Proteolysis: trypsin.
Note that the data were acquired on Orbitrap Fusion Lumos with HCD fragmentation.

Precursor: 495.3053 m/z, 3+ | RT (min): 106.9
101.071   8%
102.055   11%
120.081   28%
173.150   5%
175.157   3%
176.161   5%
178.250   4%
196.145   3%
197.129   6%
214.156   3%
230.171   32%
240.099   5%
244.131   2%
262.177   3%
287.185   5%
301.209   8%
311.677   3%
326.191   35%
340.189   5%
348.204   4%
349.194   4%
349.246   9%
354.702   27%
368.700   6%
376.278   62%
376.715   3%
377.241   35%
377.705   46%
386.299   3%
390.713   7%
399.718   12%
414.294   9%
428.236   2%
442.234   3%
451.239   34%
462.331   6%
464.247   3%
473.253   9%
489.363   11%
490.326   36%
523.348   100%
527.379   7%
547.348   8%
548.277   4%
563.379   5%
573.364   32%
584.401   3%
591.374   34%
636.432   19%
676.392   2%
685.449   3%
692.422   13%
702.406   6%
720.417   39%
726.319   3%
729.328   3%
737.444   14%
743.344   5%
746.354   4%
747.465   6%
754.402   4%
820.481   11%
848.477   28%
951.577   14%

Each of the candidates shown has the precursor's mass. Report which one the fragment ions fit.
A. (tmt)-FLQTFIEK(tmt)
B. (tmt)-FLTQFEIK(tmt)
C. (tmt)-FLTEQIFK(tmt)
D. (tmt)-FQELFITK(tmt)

Option C. Matched fragment ions of the b and y series: 3 for A, 5 for B, 9 for C and 2 for D.

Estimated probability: 99%
Matched peaks: y1 at 376.278, y2 at 523.348, y2²⁺ at 262.177, y3 at 636.432, b1 at 377.241, b2 at 490.326, b3 at 591.374, b4 at 720.417, b5 at 848.477, y4-NH3 at 747.465, b3-H2O at 573.364, b4-H2O at 702.406, a1 at 349.246, a2 at 462.331, a3 at 563.379, a4 at 692.422, a5 at 820.481, immonium Q at 101.071, immonium E at 102.055, immonium F at 120.081, cleaved tag at 230.171